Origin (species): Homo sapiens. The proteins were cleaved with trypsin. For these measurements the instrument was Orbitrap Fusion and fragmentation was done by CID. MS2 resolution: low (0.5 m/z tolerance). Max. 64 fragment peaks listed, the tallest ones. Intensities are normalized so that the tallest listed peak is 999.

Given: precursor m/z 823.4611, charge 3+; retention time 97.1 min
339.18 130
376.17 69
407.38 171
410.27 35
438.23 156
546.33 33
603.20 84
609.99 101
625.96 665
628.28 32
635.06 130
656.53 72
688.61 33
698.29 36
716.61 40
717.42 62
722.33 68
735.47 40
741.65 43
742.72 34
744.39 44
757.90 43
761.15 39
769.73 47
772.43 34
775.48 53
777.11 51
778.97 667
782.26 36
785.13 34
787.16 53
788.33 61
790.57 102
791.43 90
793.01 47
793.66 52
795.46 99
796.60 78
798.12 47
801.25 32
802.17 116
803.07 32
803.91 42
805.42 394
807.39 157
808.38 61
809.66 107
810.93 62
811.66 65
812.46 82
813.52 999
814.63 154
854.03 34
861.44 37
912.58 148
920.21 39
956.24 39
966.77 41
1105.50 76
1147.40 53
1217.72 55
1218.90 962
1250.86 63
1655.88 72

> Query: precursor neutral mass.
2467.361 Da, found by subtracting 1.00728 from the m/z and multiplying the difference by 3.

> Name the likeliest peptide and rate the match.
1. (tmt)-ATNESEDEIPQLVPIGK(ac)K(tmt) | 0.99

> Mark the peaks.
y1 (376.17); y5 2+ (407.38); y2 (546.33); y3 (603.20); b9 2+ (609.99); y9 2+ (625.96); b4-NH3 (628.28); y4 (716.61); b11 2+ (722.33); b12 2+ (778.97); y5-H2O or y12-H2O 2+ (795.46); y5 (813.52); y5 isotope (814.63); b6 (861.44); y6 or y14 2+ (912.58); b8 (1105.50); y9 (1250.86); b13 (1655.88)